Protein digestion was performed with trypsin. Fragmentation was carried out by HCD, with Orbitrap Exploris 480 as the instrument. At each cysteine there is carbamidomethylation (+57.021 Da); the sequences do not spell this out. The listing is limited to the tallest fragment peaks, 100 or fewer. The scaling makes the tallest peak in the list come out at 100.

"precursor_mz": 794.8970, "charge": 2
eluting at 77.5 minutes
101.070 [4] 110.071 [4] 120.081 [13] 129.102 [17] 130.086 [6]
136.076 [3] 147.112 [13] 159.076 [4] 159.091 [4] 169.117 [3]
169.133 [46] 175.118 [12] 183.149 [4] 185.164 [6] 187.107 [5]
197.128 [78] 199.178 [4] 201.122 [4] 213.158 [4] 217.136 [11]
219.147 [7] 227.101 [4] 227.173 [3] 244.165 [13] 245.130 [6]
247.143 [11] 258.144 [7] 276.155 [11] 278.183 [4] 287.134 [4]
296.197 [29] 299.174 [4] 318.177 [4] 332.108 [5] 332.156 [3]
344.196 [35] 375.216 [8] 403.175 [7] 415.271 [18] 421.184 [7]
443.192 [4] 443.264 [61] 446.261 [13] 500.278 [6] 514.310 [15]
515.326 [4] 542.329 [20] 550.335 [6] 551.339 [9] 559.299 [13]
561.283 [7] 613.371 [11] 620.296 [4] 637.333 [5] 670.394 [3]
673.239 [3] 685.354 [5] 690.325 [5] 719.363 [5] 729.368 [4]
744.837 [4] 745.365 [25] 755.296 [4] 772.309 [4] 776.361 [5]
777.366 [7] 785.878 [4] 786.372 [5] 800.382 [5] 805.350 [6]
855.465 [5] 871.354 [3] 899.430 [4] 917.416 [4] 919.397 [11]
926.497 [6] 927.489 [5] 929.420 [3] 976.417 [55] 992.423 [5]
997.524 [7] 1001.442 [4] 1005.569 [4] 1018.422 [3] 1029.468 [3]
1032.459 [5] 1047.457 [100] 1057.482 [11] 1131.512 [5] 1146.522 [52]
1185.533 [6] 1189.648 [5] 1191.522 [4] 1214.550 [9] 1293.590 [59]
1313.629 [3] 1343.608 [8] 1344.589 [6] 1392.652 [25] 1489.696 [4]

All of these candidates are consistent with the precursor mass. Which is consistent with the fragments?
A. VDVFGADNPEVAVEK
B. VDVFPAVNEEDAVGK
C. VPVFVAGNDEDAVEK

C, which is VPVFVAGNDEDAVEK. Number of matched b and y ions: 7 for A, 3 for B and 23 for C.

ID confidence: 0.99
Peak labels:
- 1047.457: y10
- 197.128: b2
- 443.264: b4
- 1293.590: y12
- 976.417: y9
- 1146.522: y11
- 169.133: a2
- 344.196: internal PVF
- 296.197: b3
- 745.365: y14++
- 1392.652: y13
- 542.329: b5
- 415.271: a4
- 129.102: y1-H2O
- 147.112: y1
- 446.261: y4
- 120.081: immonium F
- 276.155: y2
- 919.397: y8
- 613.371: b6
- 247.143: internal VF
- 1214.550: b12
- 258.144: y2-H2O
- 561.283: y5
- 219.147: internal VF-CO
- 403.175: y7++
- 805.350: y7
- 130.086: y1-NH3
- 786.372: precursor-NH3++
- 690.325: y6
- 785.878: precursor-H2O++
- 1489.696: y14
- 318.177: internal FVA
- 278.183: b3-H2O
- 670.394: b7
- 1313.629: b13
Probably co-isolated: DTDMQAAGLGQPIDR [z=2] - y1 175.118, b3 332.108, y4 500.278, y8 855.465, y9 926.497